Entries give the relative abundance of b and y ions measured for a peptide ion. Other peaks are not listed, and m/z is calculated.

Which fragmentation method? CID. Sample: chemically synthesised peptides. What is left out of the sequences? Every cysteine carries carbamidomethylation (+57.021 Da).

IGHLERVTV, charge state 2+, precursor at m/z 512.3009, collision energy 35
#1 211.132|2 <b4^2>
#2 219.134|4 <y2>
#3 308.172|13 <b3>
#4 353.703|3 <b6^2>
#5 403.238|8 <b7^2>
#6 421.256|8 <b4>
#7 427.248|100 <y7^2>
#8 453.761|39 <b8^2>
#9 455.759|23 <y8^2>
#10 474.303|5 <y4>
#11 550.298|3 <b5>
#12 603.346|18 <y5>
#13 706.399|2 <b6>
#14 716.430|22 <y6>
#15 805.468|6 <b7>
#16 906.516|4 <b8>
#17 910.510|1 <y8>

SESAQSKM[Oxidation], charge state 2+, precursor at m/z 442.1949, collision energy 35
#1 166.053|13 <y1>
#2 217.082|47 <b2>
#3 294.148|7 <y2>
#4 304.114|7 <b3>
#5 334.158|10 <y6^2>
#6 359.672|13 <b7^2>
#7 375.151|7 <b4>
#8 381.180|23 <y3>
#9 398.679|7 <y7^2>
#10 503.210|10 <b5>
#11 509.239|17 <y4>
#12 580.276|14 <y5>
#13 590.242|3 <b6>
#14 667.308|100 <y6>
#15 718.337|20 <b7>

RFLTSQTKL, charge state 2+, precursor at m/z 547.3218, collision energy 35
#1 245.155|2 <y4^2>
#2 260.197|14 <y2>
#3 304.177|2 <b2>
#4 361.245|12 <y3>
#5 417.261|16 <b3>
#6 417.727|5 <b7^2>
#7 469.271|9 <y8^2>
#8 481.775|24 <b8^2>
#9 489.303|6 <y4>
#10 518.309|19 <b4>
#11 576.335|2 <y5>
#12 605.341|10 <b5>
#13 677.383|2 <y6>
#14 733.399|67 <b6>
#15 790.467|9 <y7>
#16 834.447|100 <b7>
#17 937.535|4 <y8>
#18 962.542|11 <b8>

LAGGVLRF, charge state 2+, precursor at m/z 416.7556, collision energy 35
#1 166.086|17 <y1>
#2 185.128|34 <b2>
#3 242.150|4 <b3>
#4 267.674|1 <y4^2>
#5 299.171|4 <b4>
#6 322.187|6 <y2>
#7 324.695|4 <y6^2>
#8 334.216|13 <b7^2>
#9 360.214|5 <y7^2>
#10 398.240|37 <b5>
#11 435.271|33 <y3>
#12 511.324|8 <b6>
#13 534.340|8 <y4>
#14 591.361|5 <y5>
#15 648.383|100 <y6>
#16 667.425|14 <b7>
#17 719.420|10 <y7>

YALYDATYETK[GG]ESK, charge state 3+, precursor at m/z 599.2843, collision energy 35
#1 234.145|3 <y2>
#2 235.108|18 <b2>
#3 303.166|2 <y4^2>
#4 348.192|5 <b3>
#5 353.690|2 <y5^2>
#6 363.187|2 <y3>
#7 499.743|5 <y7^2>
#8 511.255|2 <b4>
#9 550.267|3 <y8^2>
#10 585.786|5 <y9^2>
#11 605.325|2 <y4>
#12 626.282|1 <b5>
#13 643.299|12 <y10^2>
#14 697.319|2 <b6>
#15 706.373|8 <y5>
#16 724.831|30 <y11^2>
#17 781.854|100 <b12^2>
#18 798.367|3 <b7>
#19 816.891|25 <y13^2>
#20 825.370|1 <b13^2>
#21 835.416|6 <y6>
#22 961.430|1 <b8>
#23 998.479|3 <y7>
#24 1099.527|1 <y8>

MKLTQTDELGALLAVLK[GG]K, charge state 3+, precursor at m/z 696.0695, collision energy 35
#1 260.143|4 <b2>
#2 373.227|4 <b3>
#3 389.251|29 <y2>
#4 393.266|3 <y6^2>
#5 449.808|4 <y7^2>
#6 474.274|4 <b4>
#7 485.326|1 <y8^2>
#8 502.335|44 <y3>
#9 513.837|4 <y9^2>
#10 530.771|2 <b9^2>
#11 559.282|5 <b10^2>
#12 570.379|2 <y10^2>
#13 594.800|10 <b11^2>
#14 601.403|68 <y4>
#15 602.333|26 <b5>
#16 634.900|6 <y11^2>
#17 651.342|25 <b12^2>
#18 672.440|100 <y5>
#19 703.381|2 <b6>
#20 707.884|7 <b13^2>
#21 742.938|18 <y13^2>
#22 785.524|51 <y6>
#23 792.937|18 <b15^2>
#24 806.967|2 <y14^2>
#25 818.408|4 <b7>
#26 849.479|6 <b16^2>
#27 857.491|13 <y15^2>
#28 898.608|12 <y7>
#29 914.033|15 <y16^2>
#30 947.450|3 <b8>
#31 969.646|3 <y8>
#32 970.548|40 <b17^2>
#33 978.080|1 <y17^2>
#34 1026.667|5 <y9>
#35 1060.534|6 <b9>
#36 1117.556|2 <b10>
#37 1188.593|9 <b11>
#38 1301.677|7 <b12>
#39 1485.798|1 <b14>

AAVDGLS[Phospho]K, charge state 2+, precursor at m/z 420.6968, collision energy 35
#1 143.081|42 <b2>
#2 147.113|13 <y1>
#3 242.150|31 <b3>
#4 314.111|11 <y2>
#5 349.660|50 <y6^2>
#6 357.177|31 <b4>
#7 385.178|13 <y7^2>
#8 414.198|17 <b5>
#9 484.217|23 <y4>
#10 527.282|6 <b6>
#11 599.244|81 <y5>
#12 694.281|28 <b7>
#13 698.312|100 <y6>
#14 769.349|7 <y7>

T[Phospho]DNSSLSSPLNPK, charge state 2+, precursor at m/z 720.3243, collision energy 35
#1 244.166|60 <y2>
#2 297.048|3 <b2>
#3 328.192|2 <y6^2>
#4 358.208|32 <y3>
#5 411.091|4 <b3>
#6 471.293|3 <y4>
#7 471.766|1 <y9^2>
#8 498.123|7 <b4>
#9 515.282|3 <y10^2>
#10 568.345|88 <y5>
#11 572.304|10 <y11^2>
#12 585.155|5 <b5>
#13 629.817|4 <y12^2>
#14 655.377|81 <y6>
#15 698.239|22 <b6>
#16 742.409|100 <y7>
#17 785.271|7 <b7>
#18 855.493|44 <y8>
#19 872.303|10 <b8>
#20 942.525|16 <y9>
#21 1029.557|17 <y10>
#22 1082.440|9 <b10>
#23 1143.600|4 <y11>
#24 1196.483|39 <b11>
#25 1258.627|1 <y12>
#26 1293.536|1 <b12>

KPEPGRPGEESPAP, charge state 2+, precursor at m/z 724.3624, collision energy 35
#1 226.155|5 <b2>
#2 284.160|2 <y3>
#3 355.198|5 <b3>
#4 371.193|2 <y4>
#5 474.749|1 <b9^2>
#6 498.741|3 <y10^2>
#7 500.235|2 <y5>
#8 509.272|2 <b5>
#9 539.270|4 <b10^2>
#10 547.267|4 <y11^2>
#11 611.789|5 <y12^2>
#12 629.278|3 <y6>
#13 631.312|4 <b12^2>
#14 660.315|14 <y13^2>
#15 665.373|8 <b6>
#16 666.831|100 <b13^2>
#17 686.299|5 <y7>
#18 783.352|3 <y8>
#19 939.453|2 <y9>
#20 948.490|1 <b9>
#21 996.474|2 <y10>
#22 1077.532|2 <b10>
#23 1093.527|29 <y11>
#24 1164.564|2 <b11>
#25 1222.570|9 <y12>
#26 1319.623|11 <y13>
#27 1332.654|1 <b13>

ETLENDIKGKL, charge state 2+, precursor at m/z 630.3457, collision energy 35
#1 231.098|1 <b2>
#2 260.197|9 <y2>
#3 279.702|12 <y5^2>
#4 317.218|14 <y3>
#5 344.182|3 <b3>
#6 394.237|3 <y7^2>
#7 445.313|24 <y4>
#8 458.759|8 <y8^2>
#9 472.240|7 <b8^2>
#10 473.224|9 <b4>
#11 500.751|18 <b9^2>
#12 515.301|36 <y9^2>
#13 558.397|30 <y5>
#14 564.798|100 <b10^2>
#15 565.824|17 <y10^2>
#16 587.267|5 <b5>
#17 673.424|9 <y6>
#18 702.294|12 <b6>
#19 787.467|34 <y7>
#20 815.378|9 <b7>
#21 916.510|16 <y8>
#22 943.473|5 <b8>
#23 1000.495|9 <b9>
#24 1029.594|8 <y9>
#25 1128.589|3 <b10>

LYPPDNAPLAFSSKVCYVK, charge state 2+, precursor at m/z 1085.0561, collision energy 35
#1 792.416|2 <y14^2>
#2 849.930|1 <y15^2>
#3 883.471|2 <y7>
#4 898.456|2 <y16^2>
#5 946.982|100 <y17^2>
#6 970.503|1 <y8>
#7 1028.514|1 <y18^2>
#8 1052.541|7 <b10>
#9 1117.571|1 <y9>
#10 1398.745|4 <y12>
#11 1583.825|1 <y14>
#12 1795.905|1 <y16>

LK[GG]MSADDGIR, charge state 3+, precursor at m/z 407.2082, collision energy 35
#1 144.605|1 <y2^2>
#2 173.116|4 <y3^2>
#3 175.119|19 <y1>
#4 230.629|29 <y4^2>
#5 244.138|6 <b3^2>
#6 287.655|4 <b4^2>
#7 288.203|88 <y2>
#8 323.173|60 <b5^2>
#9 345.224|74 <y3>
#10 356.229|57 <b2>
#11 367.177|8 <y7^2>
#12 380.687|100 <b6^2>
#13 432.698|57 <y8^2>
#14 438.200|42 <b7^2>
#15 460.251|59 <y4>
#16 466.711|12 <b8^2>
#17 487.270|22 <b3>
#18 523.253|4 <b9^2>
#19 553.767|25 <y9^2>
#20 574.302|13 <b4>
#21 575.278|71 <y5>
#22 645.339|48 <b5>
#23 646.315|19 <y6>
#24 733.348|2 <y7>
#25 760.366|8 <b6>
#26 932.414|1 <b8>

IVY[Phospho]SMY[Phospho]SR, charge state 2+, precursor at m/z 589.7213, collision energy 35
#1 175.119|6 <y1>
#2 213.160|13 <b2>
#3 262.151|8 <y2>
#4 318.614|1 <y4^2>
#5 362.130|1 <y5^2>
#6 456.189|40 <b3>
#7 483.645|6 <y6^2>
#8 505.181|22 <y3>
#9 533.179|49 <y7^2>
#10 543.221|10 <b4>
#11 636.221|6 <y4>
#12 674.262|5 <b5>
#13 723.253|39 <y5>
#14 917.292|6 <b6>
#15 966.283|100 <y6>
#16 1004.324|15 <b7>
#17 1065.351|3 <y7>